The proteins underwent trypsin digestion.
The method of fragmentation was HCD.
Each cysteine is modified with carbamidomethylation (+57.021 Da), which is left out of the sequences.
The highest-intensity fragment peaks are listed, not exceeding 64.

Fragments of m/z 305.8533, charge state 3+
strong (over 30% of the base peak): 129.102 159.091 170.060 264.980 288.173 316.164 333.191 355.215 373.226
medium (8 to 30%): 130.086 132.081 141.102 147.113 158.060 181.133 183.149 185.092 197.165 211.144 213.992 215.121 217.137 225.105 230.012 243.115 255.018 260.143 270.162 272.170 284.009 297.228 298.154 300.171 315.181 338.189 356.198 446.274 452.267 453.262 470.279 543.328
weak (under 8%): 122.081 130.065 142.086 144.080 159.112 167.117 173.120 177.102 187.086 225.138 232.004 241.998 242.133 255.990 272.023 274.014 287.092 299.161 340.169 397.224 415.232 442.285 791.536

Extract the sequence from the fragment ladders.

The precursor is at m/z 305.8533, its charge is 3+, and its neutral mass is 914.538 Da.

y-ion ladder, read starting at the C-terminus, from H2O plus a proton (19.018):
y1 147.113: +128.095 = K
y2 333.191: +186.078 = W
y3 446.274: +113.083 = L/I
y4 543.328: +97.054 = P
Step from the final y ion to the whole peptide (MH+): 372.22 = a stretch of undetermined residues

Take a proton (1.007) as the start and read the b series from the N-terminus:
b2 260.143: +259.136 = possibly K + M
b3 373.226: +113.083 = L/I
b4 470.279: +97.053 = P
Between the last b ion and the whole peptide (MH+ - H2O): 427.26 = a stretch of undetermined residues

That gives {259.136}LPLWK; these steps do not settle the rest. Mass does not tell L from I, so L stands for either.

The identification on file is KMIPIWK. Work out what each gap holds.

KM weighs 259.135, for the gap of 259.136.
Its calculated mass is 914.541 Da, and the precursor gives 914.538.

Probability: 99%
Assignments: 333.191 y2, 129.102 y1-H2O, 373.226 b3, 159.091 imm W, 355.215 b3-H2O, 316.164 y2-NH3, 147.113 y1, 543.328 y4, 470.279 b4, 356.198 b3-NH3, 183.149 int(IP-CO), 452.267 b4-H2O, 446.274 y3, 272.170 y4^2, 211.144 int(IP), 130.086 y1-NH3, 260.143 b2, 243.115 b2-NH3, 315.181 y2-H2O, 300.171 int(IW), 442.285 a4, 242.133 b2-H2O, 397.224 int(PIW)